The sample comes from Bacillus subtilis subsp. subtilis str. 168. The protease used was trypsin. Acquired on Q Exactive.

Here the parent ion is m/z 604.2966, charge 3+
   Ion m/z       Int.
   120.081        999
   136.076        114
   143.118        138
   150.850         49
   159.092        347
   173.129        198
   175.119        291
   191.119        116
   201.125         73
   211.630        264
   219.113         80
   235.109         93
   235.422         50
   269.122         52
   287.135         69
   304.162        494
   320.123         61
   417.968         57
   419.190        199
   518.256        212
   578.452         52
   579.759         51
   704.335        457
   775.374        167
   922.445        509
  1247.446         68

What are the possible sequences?
FDGIATNAVFAWVDER (near certain, 99%)

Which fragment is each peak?
175.12: y1
304.16: y2
419.19: y3
518.26: y4
704.34: y5
775.37: y6
922.45: y7
320.12: b3
287.14: y2-NH3
235.11: a2
191.12: internal FA-CO
219.11: internal FA
120.08: imm F
159.09: imm W

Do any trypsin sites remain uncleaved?
It has none.

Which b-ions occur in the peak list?
b3.

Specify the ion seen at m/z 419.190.
Ion y3 is the peak at m/z 419.190: the last 3 residues (DER), charge 1+.

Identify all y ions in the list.
y1, y2, y3, y4, y5, y6 and y7.